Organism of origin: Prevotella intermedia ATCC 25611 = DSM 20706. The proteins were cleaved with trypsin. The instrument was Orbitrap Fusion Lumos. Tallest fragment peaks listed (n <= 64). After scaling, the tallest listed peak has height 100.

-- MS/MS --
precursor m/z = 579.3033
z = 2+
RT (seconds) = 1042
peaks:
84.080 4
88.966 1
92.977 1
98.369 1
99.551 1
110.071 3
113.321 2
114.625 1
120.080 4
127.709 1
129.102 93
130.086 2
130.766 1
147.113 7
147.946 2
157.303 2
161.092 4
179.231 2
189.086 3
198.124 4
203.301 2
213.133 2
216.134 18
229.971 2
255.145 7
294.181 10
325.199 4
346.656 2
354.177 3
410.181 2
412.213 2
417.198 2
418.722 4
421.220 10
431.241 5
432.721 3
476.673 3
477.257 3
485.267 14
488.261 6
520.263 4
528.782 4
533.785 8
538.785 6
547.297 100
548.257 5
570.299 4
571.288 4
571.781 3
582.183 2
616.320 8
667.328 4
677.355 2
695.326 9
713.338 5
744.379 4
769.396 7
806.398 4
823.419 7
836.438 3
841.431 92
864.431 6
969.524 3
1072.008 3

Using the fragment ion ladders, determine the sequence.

The 2+ precursor at m/z 579.3033 corresponds to a neutral mass of 1156.592 Da.

y ions: C-terminus first, starting mass water plus a proton (19.018):
y1 147.113: +128.095 = K
y2 294.181: +147.068 = F
y3 431.241: +137.060 = H
y4 488.261: +57.020 = G
y5 616.320: +128.059 = Q
y6 744.379: +128.059 = Q
y7 841.431: +97.052 = P
y8 969.524: +128.093 = K
Step from the last y ion to MH+: 188.08 = maybe G + M, or S + T; order not shown

Take a proton (1.007) as the start and read the b series from the N-terminus:
b2 189.086: +188.079 = maybe G + M, or S + T; order not shown
b? 864.431: +675.345 = an unresolved gap
From: last b ion; to: whole peptide (MH+ - H2O); difference: 275.16 = maybe F + K; order not shown

Together the steps give {188.079}KPQQGHFK, with each open stretch written as its mass.

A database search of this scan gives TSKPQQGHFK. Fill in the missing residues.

The gap of 188.079 is TS, calculated 188.080.
The whole peptide comes to 1156.599 Da, against 1156.592 measured.

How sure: probable, 90%
Assigned peaks: 147.113 -> y1, 294.181 -> y2, 431.241 -> y3, 488.261 -> y4, 616.320 -> y5, 744.379 -> y6, 841.431 -> y7, 421.220 -> y7^2+, 969.524 -> y8, 485.267 -> y8^2+, 528.782 -> y9^2+, 189.086 -> b2, 864.431 -> b8, 432.721 -> b8^2+, 129.102 -> y1-H2O, 130.086 -> y1-NH3, 161.092 -> a2, 836.438 -> a8, 570.299 -> precursor-H2O^2+, 354.177 -> internal PQQ, 548.257 -> internal PQQGH, 695.326 -> internal PQQGHF, 84.080 -> imm(K-NH3), 110.071 -> imm(H), 120.080 -> imm(F)